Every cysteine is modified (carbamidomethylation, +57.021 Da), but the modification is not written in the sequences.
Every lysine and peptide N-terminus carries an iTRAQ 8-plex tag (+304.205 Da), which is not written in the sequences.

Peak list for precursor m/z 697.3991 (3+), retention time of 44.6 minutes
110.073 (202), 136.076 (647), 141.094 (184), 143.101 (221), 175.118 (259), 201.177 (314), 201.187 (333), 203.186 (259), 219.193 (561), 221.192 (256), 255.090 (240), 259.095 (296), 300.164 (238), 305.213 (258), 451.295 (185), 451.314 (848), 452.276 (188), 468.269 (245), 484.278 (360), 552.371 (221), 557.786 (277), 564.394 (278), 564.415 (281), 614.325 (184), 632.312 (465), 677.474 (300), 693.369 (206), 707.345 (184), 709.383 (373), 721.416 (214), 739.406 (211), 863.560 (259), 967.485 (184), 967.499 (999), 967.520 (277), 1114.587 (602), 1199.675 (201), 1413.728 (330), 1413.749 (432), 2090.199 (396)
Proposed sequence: YRDLDFIGEILK
Estimated probability: 0.99
Molecular formula: C83[13C]14H156N22[15N]2O26; Calculated mass: 2089.2033 Da; Cleavages seen: 8 of 11; Source protein: BAHD acyltransferase (Ahy_B03g061847, A0A444ZS56); Precursor neutral mass: 2089.175 Da; Order taken from the database: R2-D3, L4-D5, G8-E9
Peak labels: 136.076 is immonium Y, 305.213 is whole tag, 451.314 is y1, 468.269 is b1, 557.786 is b6 2+, 564.394 is y2, 614.325 is b7 2+, 677.474 is y3, 739.406 is b3, 863.560 is y5, 967.520 is b5, 1114.587 is b6, 1413.728 is b9, 2090.199 is precursor

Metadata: Species of origin: Arachis hypogaea. Sample details: run type: fraction series; material: shell; extract: high-pH reversed-phase peptide fraction; itraq channels: mixed treatment conditions. Digestion protease: trypsin. Acquisition was done on TripleTOF 5600.